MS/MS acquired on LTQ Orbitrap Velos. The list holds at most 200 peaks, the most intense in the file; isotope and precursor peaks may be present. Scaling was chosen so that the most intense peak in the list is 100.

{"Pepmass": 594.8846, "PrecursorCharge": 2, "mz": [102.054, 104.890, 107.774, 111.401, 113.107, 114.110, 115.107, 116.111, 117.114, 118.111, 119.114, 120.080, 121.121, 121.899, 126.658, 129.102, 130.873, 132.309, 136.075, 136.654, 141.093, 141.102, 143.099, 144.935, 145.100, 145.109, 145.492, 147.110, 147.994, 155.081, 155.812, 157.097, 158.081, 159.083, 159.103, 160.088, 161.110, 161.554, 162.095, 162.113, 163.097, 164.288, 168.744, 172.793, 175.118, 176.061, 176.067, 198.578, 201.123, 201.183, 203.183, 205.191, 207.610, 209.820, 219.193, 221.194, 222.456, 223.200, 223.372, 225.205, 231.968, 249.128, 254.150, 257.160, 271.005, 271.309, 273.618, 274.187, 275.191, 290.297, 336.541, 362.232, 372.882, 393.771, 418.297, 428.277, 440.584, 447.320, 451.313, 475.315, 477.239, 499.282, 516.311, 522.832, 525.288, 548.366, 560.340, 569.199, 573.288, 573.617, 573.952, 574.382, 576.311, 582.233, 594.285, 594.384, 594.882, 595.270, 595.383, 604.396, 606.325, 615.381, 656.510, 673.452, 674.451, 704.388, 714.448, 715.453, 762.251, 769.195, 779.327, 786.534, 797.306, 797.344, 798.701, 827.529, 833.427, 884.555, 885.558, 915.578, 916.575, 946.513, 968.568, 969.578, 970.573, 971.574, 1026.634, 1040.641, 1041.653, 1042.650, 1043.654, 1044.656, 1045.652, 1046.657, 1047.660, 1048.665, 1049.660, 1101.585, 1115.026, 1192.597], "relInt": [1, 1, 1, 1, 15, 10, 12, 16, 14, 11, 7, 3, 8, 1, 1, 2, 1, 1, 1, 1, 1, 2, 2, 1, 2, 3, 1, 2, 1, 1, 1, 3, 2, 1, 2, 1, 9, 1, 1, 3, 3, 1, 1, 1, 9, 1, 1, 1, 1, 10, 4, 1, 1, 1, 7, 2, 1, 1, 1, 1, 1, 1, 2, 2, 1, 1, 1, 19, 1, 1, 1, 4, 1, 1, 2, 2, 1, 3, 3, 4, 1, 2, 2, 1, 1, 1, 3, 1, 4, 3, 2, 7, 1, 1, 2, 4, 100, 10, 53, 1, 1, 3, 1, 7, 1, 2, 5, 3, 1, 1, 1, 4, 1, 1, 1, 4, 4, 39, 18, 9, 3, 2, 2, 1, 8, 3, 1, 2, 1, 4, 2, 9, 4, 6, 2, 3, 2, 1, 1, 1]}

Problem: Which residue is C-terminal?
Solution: Arginine, R.

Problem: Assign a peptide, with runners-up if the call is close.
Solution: [iTRAQ8plex]-GIVVLEVR
Posterior probability: 0.99

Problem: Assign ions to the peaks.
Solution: 594.88 is precursor^2, 595.38 is precursor^2 M+1, 274.19 is y2, 116.11 is tag reporter, 113.11 is tag reporter, 117.11 is tag reporter, 115.11 is tag reporter, 118.11 is tag reporter, 114.11 is tag reporter, 175.12 is y1, 915.58 is b6, 121.12 is tag reporter, 673.45 is b4, 119.11 is tag reporter, 574.38 is b3, 714.45 is y6, 475.32 is b2, 362.23 is b1, 827.53 is y7, 786.53 is b5, 615.38 is y5, 447.32 is a2, 916.58 is b6 M+1, 715.45 is y6 M+1, 516.31 is y4, 257.16 is y2-NH3, 499.28 is y4-NH3, 674.45 is b4 M+1, 275.19 is y2 M+1, 102.05 is immonium E

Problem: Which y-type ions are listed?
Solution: y1, y2, y4, y5, y6 and y7.